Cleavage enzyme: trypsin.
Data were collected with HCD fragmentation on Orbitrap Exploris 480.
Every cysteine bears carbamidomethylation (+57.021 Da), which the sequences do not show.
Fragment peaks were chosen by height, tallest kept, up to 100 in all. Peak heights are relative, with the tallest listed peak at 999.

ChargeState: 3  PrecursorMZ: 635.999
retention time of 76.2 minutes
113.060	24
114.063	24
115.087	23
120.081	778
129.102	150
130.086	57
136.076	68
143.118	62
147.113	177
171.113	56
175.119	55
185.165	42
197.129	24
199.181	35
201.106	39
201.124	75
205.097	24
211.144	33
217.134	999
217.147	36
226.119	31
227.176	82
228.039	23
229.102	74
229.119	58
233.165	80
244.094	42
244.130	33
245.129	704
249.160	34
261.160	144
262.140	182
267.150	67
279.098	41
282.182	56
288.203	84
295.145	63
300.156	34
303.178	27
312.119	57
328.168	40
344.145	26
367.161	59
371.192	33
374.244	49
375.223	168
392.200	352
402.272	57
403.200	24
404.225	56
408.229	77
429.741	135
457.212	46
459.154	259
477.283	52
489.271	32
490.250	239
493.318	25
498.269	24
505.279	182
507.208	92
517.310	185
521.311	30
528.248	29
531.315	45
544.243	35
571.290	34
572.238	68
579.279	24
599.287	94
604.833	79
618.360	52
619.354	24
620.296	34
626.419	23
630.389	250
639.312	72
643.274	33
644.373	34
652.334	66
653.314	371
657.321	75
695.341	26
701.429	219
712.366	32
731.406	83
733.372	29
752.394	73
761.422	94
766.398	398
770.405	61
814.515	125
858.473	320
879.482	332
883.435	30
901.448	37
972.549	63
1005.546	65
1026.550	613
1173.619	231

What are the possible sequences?
LGEGTGAALMFPMVEAALK, probability 99%

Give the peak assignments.
120.081 [F immonium], 129.102 [y1-18], 130.086 [y1-17], 143.118 [a2], 147.113 [y1], 171.113 [b2], 244.094 [internal GEG], 300.156 [b3], 328.168 [internal PMV], 371.192 [internal VEAA], 392.200 [internal LMF], 402.272 [y4], 429.741 [y8(2+)], 457.212 [internal PMVE], 507.208 [internal MFPM], 528.248 [internal PMVEA], 531.315 [y5], 599.287 [internal PMVEAA], 630.389 [y6], 639.312 [b8-18], 657.321 [b8], 752.394 [b9-18], 761.422 [y7], 766.398 [y15-18(2+)], 770.405 [b9], 858.473 [y8], 883.435 [b10-18], 901.448 [b10], 1005.546 [y9]

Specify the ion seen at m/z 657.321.
At m/z 657.321: b8, corresponding to the first 8 residues (LGEGTGAA), charge 1+.

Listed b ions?
b2, b3, b8, b9 and b10.

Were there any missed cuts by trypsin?
None.